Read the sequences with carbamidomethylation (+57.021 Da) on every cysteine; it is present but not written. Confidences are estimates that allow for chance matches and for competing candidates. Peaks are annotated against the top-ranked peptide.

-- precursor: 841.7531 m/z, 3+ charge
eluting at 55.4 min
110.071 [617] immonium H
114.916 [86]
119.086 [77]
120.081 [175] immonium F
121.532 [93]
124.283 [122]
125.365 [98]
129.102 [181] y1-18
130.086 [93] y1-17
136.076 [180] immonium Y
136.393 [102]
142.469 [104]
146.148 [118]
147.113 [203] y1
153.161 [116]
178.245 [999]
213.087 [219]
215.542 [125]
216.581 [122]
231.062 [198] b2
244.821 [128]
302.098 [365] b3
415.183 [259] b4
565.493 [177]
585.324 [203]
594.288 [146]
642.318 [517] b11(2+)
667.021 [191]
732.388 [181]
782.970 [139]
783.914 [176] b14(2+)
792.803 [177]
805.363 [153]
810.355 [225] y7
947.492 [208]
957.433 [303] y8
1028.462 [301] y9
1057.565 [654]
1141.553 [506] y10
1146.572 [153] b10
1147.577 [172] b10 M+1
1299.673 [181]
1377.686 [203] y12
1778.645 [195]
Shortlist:
1. DDAIFKN[Deamidated]DLLHVIAFEAGQYDK (prob. 95%)
Chemical formula: C115H171N27O37; Precursor mass error: +1.8 ppm; Explained intensity: 49%; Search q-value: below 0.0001; Order not shown by the fragments: F5-L10, E16-D21

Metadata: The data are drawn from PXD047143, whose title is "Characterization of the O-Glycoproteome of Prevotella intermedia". Sample source (organism): Prevotella intermedia ATCC 25611 = DSM 20706. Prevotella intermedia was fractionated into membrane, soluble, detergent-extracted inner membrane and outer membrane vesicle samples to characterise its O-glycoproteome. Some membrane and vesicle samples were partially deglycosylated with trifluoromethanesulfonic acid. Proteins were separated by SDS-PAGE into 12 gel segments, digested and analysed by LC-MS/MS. Sample details: strain: ATCC 25611. Proteins were proteolysed with trypsin. Mass spectrometer used: Orbitrap Fusion Lumos.